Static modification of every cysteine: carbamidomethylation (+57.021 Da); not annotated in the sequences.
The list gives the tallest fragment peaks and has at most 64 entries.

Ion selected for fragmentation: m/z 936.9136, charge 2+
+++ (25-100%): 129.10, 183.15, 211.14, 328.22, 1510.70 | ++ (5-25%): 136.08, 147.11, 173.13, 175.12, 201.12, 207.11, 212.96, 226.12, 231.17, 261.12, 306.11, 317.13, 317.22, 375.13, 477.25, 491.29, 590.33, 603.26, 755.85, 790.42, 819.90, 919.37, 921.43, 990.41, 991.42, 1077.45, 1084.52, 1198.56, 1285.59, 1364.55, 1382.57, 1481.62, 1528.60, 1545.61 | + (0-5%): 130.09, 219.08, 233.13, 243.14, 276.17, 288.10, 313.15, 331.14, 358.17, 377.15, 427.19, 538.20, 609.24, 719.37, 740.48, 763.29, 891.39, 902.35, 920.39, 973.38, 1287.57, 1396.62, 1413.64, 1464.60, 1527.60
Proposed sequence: NKDNMCGVASM[+15.9949]ASYPIV (45%); alternatively NKDNMCGVASM[+15.9949]ASYPLV (45%)
The sequence fits with Ile and with Leu.
Labelled peaks, assuming the first:
- 328.22: y3
- 226.12: b2-NH3
- 231.17: y2
- 919.37: b8
- 136.08: imm(Y)
- 491.29: y4
- 990.41: b9
- 1545.61: b14
- 306.11: int(ASM[+15.9949])
- 1528.60: b14-NH3
- 1481.62: b14-CH4SO
- 1364.55: b13-H2O
- 1382.57: b13
- 1077.45: b10
- 603.26: b5
- 317.13: int(CGV)
- 763.29: b6
- 243.14: b2
- 288.10: int(ASM[+15.9949]-H2O)
- 973.38: b9-NH3
- 377.15: int(ASM[+15.9949]A)
- 1527.60: b14-H2O
- 891.39: a8
- 358.17: b3
- 902.35: b8-NH3

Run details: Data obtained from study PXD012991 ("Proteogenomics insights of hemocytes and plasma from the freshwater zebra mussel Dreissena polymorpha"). The material is from Dreissena polymorpha. The proteins had been digested by trypsin. The peptides were measured on Q Exactive.